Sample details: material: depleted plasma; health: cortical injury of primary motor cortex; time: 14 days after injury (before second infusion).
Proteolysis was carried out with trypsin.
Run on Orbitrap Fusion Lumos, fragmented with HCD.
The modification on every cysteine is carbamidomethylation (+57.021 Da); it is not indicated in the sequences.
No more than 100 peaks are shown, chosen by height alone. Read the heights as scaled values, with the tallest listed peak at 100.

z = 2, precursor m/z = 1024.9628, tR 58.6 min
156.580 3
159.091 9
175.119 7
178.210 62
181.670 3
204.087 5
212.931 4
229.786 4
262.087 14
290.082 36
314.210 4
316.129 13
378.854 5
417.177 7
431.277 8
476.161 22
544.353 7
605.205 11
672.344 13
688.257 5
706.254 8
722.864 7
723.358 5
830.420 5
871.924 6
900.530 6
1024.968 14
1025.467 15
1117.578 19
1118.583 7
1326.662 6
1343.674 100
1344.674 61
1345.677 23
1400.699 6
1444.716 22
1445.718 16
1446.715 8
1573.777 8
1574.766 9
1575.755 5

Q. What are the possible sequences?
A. CEWETPEGCEQVLAGKR, 99%

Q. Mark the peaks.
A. y(1) at 175.119 | y(4) at 431.277 | y(5) at 544.353 | y(8) at 900.530 | y(10) at 1117.578 | y(12) at 1343.674 | y(12) 2+ at 672.344 | y(13) at 1444.716 | y(13) 2+ at 722.864 | y(14) at 1573.777 | b(2) at 290.082 | b(3) at 476.161 | b(4) at 605.205 | b(5) at 706.254 | y(12)-NH3 at 1326.662 | y(15)-NH3 2+ at 871.924 | a(2) at 262.087 | precursor 2+ at 1024.968 | internal EW at 316.129 | internal WET at 417.177 | immonium W at 159.091 | precursor 2+ iso1 at 1025.467 | y(10) iso1 at 1118.583 | y(12) iso1 at 1344.674 | y(12) iso2 at 1345.677 | y(13) iso1 at 1445.718 | y(13) iso2 at 1446.715

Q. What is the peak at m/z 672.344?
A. It is y(12) 2+ at m/z 672.344: the last 12 residues (PEGCEQVLAGKR), charge 2+.

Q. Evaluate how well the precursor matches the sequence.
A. From the calculated m/z, 1024.9619, an error of +0.9 ppm follows.

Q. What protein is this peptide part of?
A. C4b-binding protein alpha chain (EGK_01711, G7MEQ0), residues 611 to 627 (not unique: other genes encoding it, 1).